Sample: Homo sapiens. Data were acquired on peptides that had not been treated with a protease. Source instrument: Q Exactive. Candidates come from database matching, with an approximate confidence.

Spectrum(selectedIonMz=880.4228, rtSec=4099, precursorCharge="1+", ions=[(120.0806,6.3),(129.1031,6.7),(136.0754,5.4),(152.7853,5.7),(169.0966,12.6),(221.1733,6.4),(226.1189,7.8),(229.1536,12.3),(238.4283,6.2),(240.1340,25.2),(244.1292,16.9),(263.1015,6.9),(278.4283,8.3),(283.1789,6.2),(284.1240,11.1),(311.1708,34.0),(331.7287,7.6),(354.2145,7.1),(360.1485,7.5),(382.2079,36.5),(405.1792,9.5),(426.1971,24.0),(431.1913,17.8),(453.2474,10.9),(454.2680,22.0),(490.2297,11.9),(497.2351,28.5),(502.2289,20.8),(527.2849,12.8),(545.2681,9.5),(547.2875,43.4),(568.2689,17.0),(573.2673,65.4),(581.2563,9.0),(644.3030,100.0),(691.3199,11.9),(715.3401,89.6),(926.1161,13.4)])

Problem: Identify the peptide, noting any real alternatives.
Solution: AFDPAAAAF
Confidence in the match: 99%

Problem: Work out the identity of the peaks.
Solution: {"120.0806": "imm(F)", "169.0966": "internal-PA", "240.1340": "internal-PAA", "263.1015": "internal-FD", "284.1240": "internal-DPA", "311.1708": "internal-PAAA", "382.2079": "internal-PAAAA", "431.1913": "b4", "502.2289": "b5", "545.2681": "a6", "547.2875": "y6", "573.2673": "b6", "644.3030": "b7", "715.3401": "b8"}

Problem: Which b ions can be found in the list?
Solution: b4, b5, b6, b7 and b8.

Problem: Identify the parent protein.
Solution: Transcription factor Spi-B (SPIB, Q01892), residues 60 to 68.